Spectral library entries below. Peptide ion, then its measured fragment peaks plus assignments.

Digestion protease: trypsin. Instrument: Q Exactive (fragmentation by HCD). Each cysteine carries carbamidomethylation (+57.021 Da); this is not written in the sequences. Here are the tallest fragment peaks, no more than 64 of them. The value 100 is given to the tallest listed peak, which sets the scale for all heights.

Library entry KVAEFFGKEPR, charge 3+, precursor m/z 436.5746
102.055=9 imm(E)
110.072=15
113.071=12
120.081=100 imm(F)
129.091=3
129.102=92
130.087=4
136.075=3
143.118=7 internal VA-CO
147.113=3
157.097=2
161.075=3
171.113=21 internal VA
173.092=10 internal AE-CO
173.127=2
175.119=20 y1
183.150=18
186.124=8 internal GK
201.087=16 internal AE
201.123=2
211.145=3 b2-NH3
231.149=3
244.164=2
249.124=4
254.161=3 y2-H2O
255.145=4 y2-NH3
261.972=4
265.160=2 y4++
267.150=4
272.172=84 y2
300.156=11 internal VAE
304.667=9
314.201=3
324.131=3
348.156=10 internal AEF
367.204=15 y6++
383.201=2 y3-H2O
401.215=13 y3
411.222=4 b4-NH3
428.250=3 b4
430.899=3 precursor-NH3+++
431.237=5 precursor-NH3+++ isotope
440.737=17 y7++
496.256=10 y8-H2O++
505.260=8 y8++
505.752=3
514.317=3
529.310=12 y4
540.777=22 y9++
541.790=3
557.313=8 b5-H2O
558.296=4 b5-NH3
575.325=7 b5
586.332=62 y5
590.312=10 y10++
591.303=3
733.397=37 y6
809.385=3
880.468=21 y7
1009.505=9 y8
P(correct): 99%